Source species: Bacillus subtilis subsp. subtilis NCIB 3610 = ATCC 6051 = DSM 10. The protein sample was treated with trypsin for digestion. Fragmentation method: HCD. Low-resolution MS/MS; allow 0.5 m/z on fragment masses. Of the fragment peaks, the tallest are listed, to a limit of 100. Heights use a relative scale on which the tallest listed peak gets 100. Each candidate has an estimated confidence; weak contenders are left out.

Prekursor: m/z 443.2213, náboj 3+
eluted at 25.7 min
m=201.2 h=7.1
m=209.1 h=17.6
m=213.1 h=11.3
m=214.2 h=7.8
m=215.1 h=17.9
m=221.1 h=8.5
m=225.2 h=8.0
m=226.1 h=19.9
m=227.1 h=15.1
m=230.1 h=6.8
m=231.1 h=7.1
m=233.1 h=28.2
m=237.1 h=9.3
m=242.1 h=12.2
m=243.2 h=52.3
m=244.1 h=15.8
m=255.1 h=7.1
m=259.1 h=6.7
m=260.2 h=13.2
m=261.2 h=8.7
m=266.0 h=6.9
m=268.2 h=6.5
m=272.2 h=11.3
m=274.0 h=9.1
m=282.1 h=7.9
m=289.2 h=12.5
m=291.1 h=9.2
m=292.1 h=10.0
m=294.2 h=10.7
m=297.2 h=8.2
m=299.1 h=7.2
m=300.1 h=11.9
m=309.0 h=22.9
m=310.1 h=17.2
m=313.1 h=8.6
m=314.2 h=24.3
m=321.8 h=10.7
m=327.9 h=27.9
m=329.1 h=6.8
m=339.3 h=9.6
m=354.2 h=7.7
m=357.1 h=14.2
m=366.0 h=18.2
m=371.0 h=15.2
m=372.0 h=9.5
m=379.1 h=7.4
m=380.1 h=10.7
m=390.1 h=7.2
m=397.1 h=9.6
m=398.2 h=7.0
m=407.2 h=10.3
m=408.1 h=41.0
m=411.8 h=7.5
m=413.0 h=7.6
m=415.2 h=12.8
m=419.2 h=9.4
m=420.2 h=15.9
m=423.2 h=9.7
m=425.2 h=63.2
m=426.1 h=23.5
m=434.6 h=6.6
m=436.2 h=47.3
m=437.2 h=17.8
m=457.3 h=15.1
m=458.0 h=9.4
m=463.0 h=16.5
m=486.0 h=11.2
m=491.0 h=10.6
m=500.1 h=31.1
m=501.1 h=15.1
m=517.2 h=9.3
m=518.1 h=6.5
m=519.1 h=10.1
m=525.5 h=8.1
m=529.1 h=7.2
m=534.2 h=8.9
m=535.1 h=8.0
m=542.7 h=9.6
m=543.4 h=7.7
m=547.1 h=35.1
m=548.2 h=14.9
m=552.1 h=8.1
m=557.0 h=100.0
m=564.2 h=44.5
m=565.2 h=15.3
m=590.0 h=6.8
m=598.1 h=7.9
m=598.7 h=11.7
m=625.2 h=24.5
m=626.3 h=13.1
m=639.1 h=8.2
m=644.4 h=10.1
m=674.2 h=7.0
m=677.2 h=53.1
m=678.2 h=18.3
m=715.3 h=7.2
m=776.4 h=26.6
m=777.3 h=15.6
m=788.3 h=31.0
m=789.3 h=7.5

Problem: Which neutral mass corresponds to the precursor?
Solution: Neutral mass = 3 × (m/z − 1.00728) = 1326.642 Da.

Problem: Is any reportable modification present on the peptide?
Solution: None.

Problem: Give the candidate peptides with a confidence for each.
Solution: DQNGHVIQFNR (confidence 99%)

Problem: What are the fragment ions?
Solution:
289.2 y2
436.2 y3
564.2 y4
677.2 y5
339.3 y5++
776.4 y6
457.3 y7++
486.0 y8++
415.2 b4
552.1 b5
397.1 b4-H2O
437.2 y3 iso1
565.2 y4 iso1
678.2 y5 iso1
777.3 y6 iso1

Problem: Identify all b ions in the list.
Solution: b4 and b5.